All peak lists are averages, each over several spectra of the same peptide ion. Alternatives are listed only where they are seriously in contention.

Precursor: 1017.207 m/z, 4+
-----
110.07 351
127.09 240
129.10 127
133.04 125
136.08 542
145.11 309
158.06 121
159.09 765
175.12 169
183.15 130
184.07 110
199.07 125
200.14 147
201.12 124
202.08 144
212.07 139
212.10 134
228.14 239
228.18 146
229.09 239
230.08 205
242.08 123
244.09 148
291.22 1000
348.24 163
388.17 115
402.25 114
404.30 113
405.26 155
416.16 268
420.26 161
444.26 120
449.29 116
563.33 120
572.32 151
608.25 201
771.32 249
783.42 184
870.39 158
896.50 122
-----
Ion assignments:
291.22 → y1 +K(itraq4)
348.24 → y2 +G
449.29 → y3 +T
563.33 → y4 +N
783.42 → y6 +GY
896.50 → y7 +L
608.25 → b4
771.32 → b5 +Y
870.39 → b6 +V
388.17 → int. C(cam)NL
133.04 → immonium C(cam)
136.08 → immonium Y
145.11 → intact tag
Likeliest peptide: (itraq4)-SSC(cam)EYVTC(cam)VC(cam)FDNNSNNC(cam)NLINNFVLGYNTGK(itraq4)
Estimated confidence: 0.90
Runners-up: none close
Modified residues: an iTRAQ 4-plex tag on the N-terminus, carbamidomethylation on C3, carbamidomethylation on C8, carbamidomethylation on C10, carbamidomethylation on C18 and an iTRAQ 4-plex tag on K32 | Chemical formula: C165[13C]6H261N47[15N]2O58S4 | Order not fixed by the main ion series: S1-E4, T7-V25, G27-Y28

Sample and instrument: Organism: Plasmodium falciparum. These are HCD spectra.